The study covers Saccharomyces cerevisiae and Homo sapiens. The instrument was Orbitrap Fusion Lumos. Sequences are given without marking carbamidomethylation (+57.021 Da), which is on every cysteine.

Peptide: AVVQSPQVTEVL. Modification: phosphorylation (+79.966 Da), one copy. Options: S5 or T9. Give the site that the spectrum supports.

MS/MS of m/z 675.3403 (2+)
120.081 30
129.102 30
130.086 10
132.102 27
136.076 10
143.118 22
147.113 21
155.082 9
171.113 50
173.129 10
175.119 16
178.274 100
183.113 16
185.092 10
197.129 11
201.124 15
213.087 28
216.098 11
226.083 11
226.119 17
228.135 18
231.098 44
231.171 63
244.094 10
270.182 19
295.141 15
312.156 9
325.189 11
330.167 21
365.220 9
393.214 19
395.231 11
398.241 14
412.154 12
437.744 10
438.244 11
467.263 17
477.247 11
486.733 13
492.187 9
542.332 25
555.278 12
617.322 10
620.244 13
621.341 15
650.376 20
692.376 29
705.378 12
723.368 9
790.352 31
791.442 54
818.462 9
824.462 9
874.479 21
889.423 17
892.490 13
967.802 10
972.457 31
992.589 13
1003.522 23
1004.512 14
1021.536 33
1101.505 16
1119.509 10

For b7 at 790.352 and b8 at 889.423, S5 gives a match and placement on T9 gives none. AVVQS[Phospho]PQVTEVL, with S5 as the site.

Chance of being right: 99%
Fragment annotation: [(132.102, "y1"), (231.171, "y2"), (171.113, "b2"), (270.182, "b3"), (398.241, "b4"), (790.352, "b7"), (889.423, "b8"), (1119.509, "b10"), (467.263, "b5-H3PO4"), (692.376, "b7-H3PO4"), (791.442, "b8-H3PO4"), (892.490, "b9-H3PO4"), (972.457, "b9-H2O"), (1021.536, "b10-H3PO4"), (1101.505, "b10-H2O"), (143.118, "a2"), (312.156, "internal-VTE-H2O"), (325.189, "internal-PQV"), (330.167, "internal-VTE"), (492.187, "internal-VQS[Phospho]P"), (555.278, "internal-PQVTE")]